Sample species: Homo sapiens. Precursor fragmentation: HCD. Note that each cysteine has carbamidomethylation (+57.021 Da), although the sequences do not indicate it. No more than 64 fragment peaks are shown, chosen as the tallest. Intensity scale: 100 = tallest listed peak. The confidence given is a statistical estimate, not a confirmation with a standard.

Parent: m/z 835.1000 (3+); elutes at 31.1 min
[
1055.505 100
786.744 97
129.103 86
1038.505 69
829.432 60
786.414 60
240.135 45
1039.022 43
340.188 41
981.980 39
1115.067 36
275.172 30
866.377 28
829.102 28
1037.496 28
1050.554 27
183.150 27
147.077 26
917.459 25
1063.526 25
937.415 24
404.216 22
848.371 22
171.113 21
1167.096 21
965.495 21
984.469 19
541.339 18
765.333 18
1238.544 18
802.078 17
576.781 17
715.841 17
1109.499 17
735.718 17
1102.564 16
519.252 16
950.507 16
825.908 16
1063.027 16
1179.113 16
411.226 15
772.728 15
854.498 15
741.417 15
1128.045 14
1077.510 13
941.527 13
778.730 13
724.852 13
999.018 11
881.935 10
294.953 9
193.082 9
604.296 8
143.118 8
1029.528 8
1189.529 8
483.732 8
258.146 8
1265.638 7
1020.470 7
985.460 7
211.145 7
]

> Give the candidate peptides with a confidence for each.
- VAEKLEALSVKEETKEDAEEKQ - high

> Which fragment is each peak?
829.43 parent-NH3 3+ | 981.98 y17 2+ | 1115.07 b20 2+ | 275.17 y2 | 829.10 parent-H2O 3+ | 1050.55 b19 2+ | 147.08 y1 | 917.46 y16 2+ | 404.22 y3 | 848.37 y7 | 171.11 b2 | 1167.10 y20 2+ | 541.34 b5 | 802.08 y21 3+ | 1102.56 y19 2+ | 950.51 b17 2+ | 1179.11 b21 2+ | 411.23 b4-NH3 | 854.50 b8 | 741.42 b7 | 1077.51 y9 | 941.53 b9 | 881.94 y15 2+ | 604.30 y5 | 143.12 a2 | 1029.53 y18-H2O 2+ | 1189.53 y10-NH3 | 258.15 y2-NH3